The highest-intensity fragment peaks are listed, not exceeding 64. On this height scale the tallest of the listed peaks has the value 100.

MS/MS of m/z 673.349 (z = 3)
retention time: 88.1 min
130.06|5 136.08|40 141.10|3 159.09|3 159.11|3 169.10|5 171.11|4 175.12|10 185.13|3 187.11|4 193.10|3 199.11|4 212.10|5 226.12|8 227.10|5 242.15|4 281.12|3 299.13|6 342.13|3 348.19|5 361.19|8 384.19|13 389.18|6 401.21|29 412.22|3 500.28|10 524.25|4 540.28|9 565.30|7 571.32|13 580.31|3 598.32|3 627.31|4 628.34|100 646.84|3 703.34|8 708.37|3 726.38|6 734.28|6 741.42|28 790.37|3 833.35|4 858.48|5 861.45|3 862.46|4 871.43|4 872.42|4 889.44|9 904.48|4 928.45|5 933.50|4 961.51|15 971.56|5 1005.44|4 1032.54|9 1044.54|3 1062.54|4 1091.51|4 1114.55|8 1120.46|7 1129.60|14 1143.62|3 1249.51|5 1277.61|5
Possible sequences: {"VSPNSLQYPAGYLGAVPER": "almost certain, 99%"}
Explained intensity: 79%
Cleavages seen: 13 of 18
Precursor neutral mass: 2017.025 Da
Marked peaks: 136.08 immonium Y, 159.11 a2, 169.10 b2-H2O, 171.11 internal-LG, 175.12 y1, 187.11 b2, 199.11 internal-PE-CO, 212.10 internal-PN, 226.12 internal-PAG, 227.10 internal-PE, 242.15 internal-LQ, 281.12 internal-SPN-H2O, 299.13 internal-SPN, 384.19 y3-NH3, 389.18 internal-QYP, 401.21 y3, 412.22 internal-PNSL, 500.28 y4, 540.28 internal-PNSLQ, 565.30 y11^2+, 571.32 y5, 580.31 b6-H2O, 598.32 b6, 628.34 y6, 646.84 y12^2+, 703.34 internal-PNSLQY, 708.37 b7-H2O, 726.38 b7, 741.42 y7, 871.43 b8-H2O, 872.42 b8-NH3, 889.44 b8, 904.48 y8, 961.51 y9, 1032.54 y10, 1114.55 b11, 1129.60 y11, 1277.61 b12

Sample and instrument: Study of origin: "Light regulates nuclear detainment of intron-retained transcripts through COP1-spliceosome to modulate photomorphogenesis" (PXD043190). The sample material stems from Arabidopsis thaliana. Recorded for this sample: genotype: DCS3 overexpression (HA tag); treatment: immunoprecipitation bait DCS3 (HA tag). Enzymatic digestion was performed using trypsin. Instrument: Orbitrap Fusion, HCD.